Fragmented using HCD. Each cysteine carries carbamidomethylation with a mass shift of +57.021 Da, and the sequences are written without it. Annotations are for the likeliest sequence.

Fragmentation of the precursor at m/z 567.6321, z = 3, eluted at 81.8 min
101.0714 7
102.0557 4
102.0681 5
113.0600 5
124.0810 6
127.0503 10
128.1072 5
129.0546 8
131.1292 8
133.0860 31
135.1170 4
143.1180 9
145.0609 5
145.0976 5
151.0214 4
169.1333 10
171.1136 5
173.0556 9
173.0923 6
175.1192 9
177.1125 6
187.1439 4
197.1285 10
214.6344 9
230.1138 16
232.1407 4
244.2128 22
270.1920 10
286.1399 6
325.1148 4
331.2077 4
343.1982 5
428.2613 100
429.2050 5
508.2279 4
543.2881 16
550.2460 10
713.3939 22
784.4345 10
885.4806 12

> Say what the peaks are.
| m/z | ion |
|---|---|
| 101.07 | imm Q |
| 143.12 | int GL-CO |
| 145.06 | a2 |
| 145.10 | int TA-CO |
| 169.13 | int PV-CO |
| 171.11 | int GL |
| 173.06 | b2 |
| 173.09 | int TA |
| 175.12 | y1 |
| 197.13 | int PV |
| 214.63 | y4++ |
| 230.11 | int TQ |
| 232.14 | y2 |
| 286.14 | int GLD |
| 331.21 | y3 |
| 343.20 | int LTQ |
| 428.26 | y4 |
| 543.29 | y5 |
| 713.39 | y7 |
| 784.43 | y8 |
| 885.48 | y9 |

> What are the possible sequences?
GDSTLTQITAGLDPVGR
Assignment confidence: 99%